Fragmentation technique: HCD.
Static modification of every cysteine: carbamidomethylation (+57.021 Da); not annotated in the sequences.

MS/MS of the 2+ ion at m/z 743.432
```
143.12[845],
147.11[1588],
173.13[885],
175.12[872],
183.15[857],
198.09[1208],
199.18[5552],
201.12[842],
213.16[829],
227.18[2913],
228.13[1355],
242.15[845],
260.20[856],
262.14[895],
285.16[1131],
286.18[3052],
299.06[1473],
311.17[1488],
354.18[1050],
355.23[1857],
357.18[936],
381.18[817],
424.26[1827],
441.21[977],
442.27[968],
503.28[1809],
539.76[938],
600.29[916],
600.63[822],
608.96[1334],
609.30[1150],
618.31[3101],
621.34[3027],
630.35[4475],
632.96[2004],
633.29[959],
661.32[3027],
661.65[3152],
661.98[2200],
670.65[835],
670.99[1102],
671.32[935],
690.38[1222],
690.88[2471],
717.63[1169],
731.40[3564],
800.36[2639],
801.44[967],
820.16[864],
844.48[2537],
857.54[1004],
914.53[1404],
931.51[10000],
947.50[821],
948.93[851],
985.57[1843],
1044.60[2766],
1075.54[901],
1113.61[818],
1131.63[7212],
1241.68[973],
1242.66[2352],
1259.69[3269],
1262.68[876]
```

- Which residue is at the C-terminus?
  Lysine, K.

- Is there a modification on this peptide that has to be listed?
  No, nothing to report.

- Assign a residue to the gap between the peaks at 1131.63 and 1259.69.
  The observed gap, 128.06, agrees with the residue mass of glutamine (Q), 128.06.

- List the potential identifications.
  1. IIQSISLLDQLDK - 99%

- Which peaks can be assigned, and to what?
  147.11 (y1), 262.14 (y2), 503.28 (y4), 618.31 (y5), 731.40 (y6), 844.48 (y7), 931.51 (y8), 1044.60 (y9), 1131.63 (y10), 1259.69 (y11), 630.35 (y11^2+), 227.18 (b2), 355.23 (b3), 442.27 (b4), 600.29 (y5-H2O), 1113.61 (y10-H2O), 1241.68 (y11-H2O), 1242.66 (y11-NH3), 621.34 (y11-H2O^2+), 424.26 (b4-H2O), 199.18 (a2), 173.13 (int SI-CO), 201.12 (int SI), 242.15 (int IQ), 357.18 (int LDQ)

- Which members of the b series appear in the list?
  b2, b3 and b4.

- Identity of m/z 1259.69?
  The ion y11 gives the peak at m/z 1259.69; it corresponds to the last 11 residues (QSISLLDQLDK), charge 1+.

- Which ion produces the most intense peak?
  Assignment for m/z 931.51: y8, i.e. the last 8 residues (SLLDQLDK), charge 1+.